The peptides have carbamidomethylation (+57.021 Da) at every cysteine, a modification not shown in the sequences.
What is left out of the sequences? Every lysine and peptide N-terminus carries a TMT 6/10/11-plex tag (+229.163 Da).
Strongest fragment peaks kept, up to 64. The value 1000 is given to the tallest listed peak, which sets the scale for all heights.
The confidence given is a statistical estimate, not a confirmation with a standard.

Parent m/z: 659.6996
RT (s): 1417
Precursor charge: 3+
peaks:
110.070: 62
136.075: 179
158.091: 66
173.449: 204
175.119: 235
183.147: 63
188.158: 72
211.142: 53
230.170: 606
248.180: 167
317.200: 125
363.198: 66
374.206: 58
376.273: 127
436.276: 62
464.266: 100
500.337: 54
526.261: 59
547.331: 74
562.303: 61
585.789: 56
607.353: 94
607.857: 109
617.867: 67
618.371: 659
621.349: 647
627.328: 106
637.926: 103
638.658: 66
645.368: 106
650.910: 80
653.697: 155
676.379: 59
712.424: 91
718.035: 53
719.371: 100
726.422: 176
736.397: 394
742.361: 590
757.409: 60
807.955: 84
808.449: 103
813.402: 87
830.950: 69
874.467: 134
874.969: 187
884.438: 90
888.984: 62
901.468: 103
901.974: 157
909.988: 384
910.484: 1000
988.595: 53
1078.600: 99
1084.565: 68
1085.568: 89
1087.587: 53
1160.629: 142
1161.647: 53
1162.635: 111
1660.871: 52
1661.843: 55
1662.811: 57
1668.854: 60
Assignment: SFYDAAKPIYTSR
P(correct): 99%
Modifications: only the fixed ones; Molecular formula: C86[13C]8H143N19[15N]2O25; Calculated monoisotopic mass: 1976.0773 Da; Cleavages seen: 10 of 12; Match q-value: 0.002; Specificity: one end was not made by the enzyme; Stretches of unproven order: P8-I9, T11-S12
Matched peaks:
618.371 y9 2+
621.349 b7 2+
230.170 tag ion
742.361 b4
736.397 y6
175.119 y1
136.075 imm Y
726.422 b9 2+
901.974 b12 2+
653.697 prec-H2O 3+
317.200 b1
627.328 b3
808.449 b10 2+ isotope
464.266 b2
719.371 y6-NH3
884.438 b6
813.402 b5
807.955 b10 2+
547.331 y7 2+
830.950 y12 2+
158.091 y1-NH3
363.198 y3
183.147 internal PI-CO
436.276 a2
757.409 y11 2+
526.261 y4
374.206 internal PIY
500.337 internal AAK
211.142 internal PI
1660.871 y12

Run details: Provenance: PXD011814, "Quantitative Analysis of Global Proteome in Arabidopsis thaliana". Source organism: Arabidopsis thaliana. Recorded for this sample: material: seedling. Protein digestion was performed with trypsin. The measurements used Q Exactive as the mass spectrometer and HCD for fragmentation.